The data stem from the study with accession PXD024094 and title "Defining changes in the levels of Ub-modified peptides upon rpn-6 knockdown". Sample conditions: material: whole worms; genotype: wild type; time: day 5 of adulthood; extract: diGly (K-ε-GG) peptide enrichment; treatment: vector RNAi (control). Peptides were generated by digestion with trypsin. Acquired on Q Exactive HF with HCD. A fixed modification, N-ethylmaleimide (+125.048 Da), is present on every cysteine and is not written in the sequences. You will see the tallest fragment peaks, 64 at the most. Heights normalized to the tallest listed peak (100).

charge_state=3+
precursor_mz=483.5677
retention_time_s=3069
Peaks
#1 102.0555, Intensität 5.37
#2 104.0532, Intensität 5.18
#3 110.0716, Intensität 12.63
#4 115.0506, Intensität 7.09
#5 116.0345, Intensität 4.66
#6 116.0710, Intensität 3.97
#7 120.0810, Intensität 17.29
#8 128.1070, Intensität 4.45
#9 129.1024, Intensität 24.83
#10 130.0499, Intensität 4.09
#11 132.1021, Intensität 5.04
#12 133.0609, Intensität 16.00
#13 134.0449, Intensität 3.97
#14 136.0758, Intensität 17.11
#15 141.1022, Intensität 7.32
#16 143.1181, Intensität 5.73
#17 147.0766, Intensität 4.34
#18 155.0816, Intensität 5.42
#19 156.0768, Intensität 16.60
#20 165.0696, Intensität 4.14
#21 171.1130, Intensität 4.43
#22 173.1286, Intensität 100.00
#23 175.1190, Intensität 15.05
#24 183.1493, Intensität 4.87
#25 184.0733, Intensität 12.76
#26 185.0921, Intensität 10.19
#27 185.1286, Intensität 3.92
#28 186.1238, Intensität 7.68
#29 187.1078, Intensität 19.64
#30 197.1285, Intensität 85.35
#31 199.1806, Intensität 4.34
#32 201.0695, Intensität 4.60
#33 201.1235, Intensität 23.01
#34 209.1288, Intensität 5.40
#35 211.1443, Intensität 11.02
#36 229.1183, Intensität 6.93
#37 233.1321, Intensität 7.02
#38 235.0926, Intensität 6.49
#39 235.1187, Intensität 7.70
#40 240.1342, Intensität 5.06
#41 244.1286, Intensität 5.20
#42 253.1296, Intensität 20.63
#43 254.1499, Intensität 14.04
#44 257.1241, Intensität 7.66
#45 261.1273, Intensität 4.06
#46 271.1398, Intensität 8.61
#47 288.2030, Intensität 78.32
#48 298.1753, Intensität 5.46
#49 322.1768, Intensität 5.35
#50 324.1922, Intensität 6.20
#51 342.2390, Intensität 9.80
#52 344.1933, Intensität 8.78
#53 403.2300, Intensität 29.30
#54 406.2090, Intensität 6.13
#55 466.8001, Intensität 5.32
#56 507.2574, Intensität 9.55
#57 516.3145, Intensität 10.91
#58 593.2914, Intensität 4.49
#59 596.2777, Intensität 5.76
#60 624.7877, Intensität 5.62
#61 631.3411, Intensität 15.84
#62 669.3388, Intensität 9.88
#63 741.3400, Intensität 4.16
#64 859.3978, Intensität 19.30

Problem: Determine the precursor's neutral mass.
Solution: Subtract 1.00728 from the m/z and multiply the result by 3: 1447.681 Da.

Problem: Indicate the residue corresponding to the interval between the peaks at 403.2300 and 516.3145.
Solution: The gap equals 113.0845 and corresponds to leucine or isoleucine (L/I), which has a residue mass of 113.0841.

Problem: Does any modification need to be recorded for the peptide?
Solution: Yes: oxidation on M3 and a diglycine remnant of ubiquitin on K4.

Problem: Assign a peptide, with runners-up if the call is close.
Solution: SIM(+15.99)K(+114.04)CDIDIR
Probability correct: 99%

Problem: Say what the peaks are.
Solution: Imm-M = 104.0532; a2 = 173.1286; y1 = 175.1190; b2 = 201.1235; y2 = 288.2030; y3 = 403.2300; y4 = 516.3145; y8++ = 624.7877; y5 = 631.3411; y6 = 859.3978

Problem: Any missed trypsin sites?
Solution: None present.

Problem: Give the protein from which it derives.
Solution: Actin-1 (act-1, P0DM41), residues 282 to 291 (not unique: other genes encoding it, 2).

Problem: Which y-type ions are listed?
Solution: y1, y2, y3, y4, y5, y6 and y8.

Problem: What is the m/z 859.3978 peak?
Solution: Ion y6 is the peak at m/z 859.3978: the last 6 residues (CDIDIR), charge 1+.